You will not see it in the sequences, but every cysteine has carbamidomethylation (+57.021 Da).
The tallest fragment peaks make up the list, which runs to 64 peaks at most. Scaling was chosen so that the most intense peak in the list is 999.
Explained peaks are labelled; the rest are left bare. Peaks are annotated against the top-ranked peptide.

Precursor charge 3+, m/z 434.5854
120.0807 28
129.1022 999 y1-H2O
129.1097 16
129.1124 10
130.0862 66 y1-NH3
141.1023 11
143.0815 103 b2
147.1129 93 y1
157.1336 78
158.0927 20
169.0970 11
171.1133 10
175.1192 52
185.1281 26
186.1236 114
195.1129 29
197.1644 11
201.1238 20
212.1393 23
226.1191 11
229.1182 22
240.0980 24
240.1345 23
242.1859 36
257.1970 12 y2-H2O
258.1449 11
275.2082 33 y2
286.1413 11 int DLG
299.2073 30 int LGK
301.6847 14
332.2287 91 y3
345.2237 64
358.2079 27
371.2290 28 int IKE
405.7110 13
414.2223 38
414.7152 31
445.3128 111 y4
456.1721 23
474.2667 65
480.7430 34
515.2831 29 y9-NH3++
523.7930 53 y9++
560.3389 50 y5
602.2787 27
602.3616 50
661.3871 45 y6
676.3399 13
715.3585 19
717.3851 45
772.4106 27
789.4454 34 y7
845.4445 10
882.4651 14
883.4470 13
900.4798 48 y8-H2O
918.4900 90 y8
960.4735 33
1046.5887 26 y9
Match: AAIKEQTDLGKK - 0.99
Mass error: -0.5 ppm; Cleavages seen: 10 of 11; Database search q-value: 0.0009; Protein match: Adenylate kinase (adk, Q73NP0); Residues: 37-48; Species: Treponema denticola; Neutral mass: 1300.734 Da; Stretches of unproven order: none

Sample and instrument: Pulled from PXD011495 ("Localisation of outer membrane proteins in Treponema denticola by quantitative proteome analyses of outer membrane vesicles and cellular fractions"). Species sampled: Treponema denticola ATCC 35405. Sample conditions: strain: ATCC 35405. The digest was prepared with trypsin. Instrument used: Q Exactive. Fragmentation used: HCD.